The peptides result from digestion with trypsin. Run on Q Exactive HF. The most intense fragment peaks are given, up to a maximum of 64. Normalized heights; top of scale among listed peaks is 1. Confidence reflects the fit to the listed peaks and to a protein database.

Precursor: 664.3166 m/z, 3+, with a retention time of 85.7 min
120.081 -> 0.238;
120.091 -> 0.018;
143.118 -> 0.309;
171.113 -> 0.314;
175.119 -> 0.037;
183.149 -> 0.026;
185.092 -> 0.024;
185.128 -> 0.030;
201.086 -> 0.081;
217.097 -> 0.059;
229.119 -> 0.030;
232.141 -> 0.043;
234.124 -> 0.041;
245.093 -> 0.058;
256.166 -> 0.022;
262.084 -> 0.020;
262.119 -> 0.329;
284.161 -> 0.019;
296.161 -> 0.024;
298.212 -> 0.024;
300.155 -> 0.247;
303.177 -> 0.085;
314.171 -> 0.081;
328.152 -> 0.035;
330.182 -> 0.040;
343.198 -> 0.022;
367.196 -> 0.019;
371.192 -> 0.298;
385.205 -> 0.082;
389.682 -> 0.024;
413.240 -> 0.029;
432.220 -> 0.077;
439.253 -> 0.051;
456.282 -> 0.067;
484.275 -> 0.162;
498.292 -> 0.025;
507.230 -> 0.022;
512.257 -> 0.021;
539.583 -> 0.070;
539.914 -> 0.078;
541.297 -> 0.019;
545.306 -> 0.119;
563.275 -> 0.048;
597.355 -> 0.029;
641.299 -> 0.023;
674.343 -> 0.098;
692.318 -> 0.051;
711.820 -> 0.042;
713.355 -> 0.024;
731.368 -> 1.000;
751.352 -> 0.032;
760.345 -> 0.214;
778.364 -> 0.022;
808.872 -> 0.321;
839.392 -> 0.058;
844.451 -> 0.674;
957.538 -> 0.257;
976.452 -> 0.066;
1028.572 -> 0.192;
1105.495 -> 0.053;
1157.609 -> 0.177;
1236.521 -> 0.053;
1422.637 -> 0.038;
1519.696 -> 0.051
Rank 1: FNLPPSVMEHFETATRD
Probability correct: 0.99
Modified residues: none
Elemental formula: C88H131N23O28S
Precursor error: +1.3 ppm
Cleavages seen: 10 of 16
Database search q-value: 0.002
Neutral mass: 1989.928 Da
Fragment assignments: 120.081 is imm(F); 234.124 is a2; 245.093 is b2-NH3; 262.119 is b2; 284.161 is PSV internal; 512.257 is PPSVM internal; 539.583 is y14+++; 539.914 is y14+++ 13C; 563.275 is y5; 641.299 is b11-H2O++; 692.318 is y6; 711.820 is y12++; 751.352 is y13-H2O++; 760.345 is y13++; 808.872 is y14++; 839.392 is y7; 976.452 is y8; 1105.495 is y9; 1236.521 is y10; 1422.637 is y12; 1519.696 is y13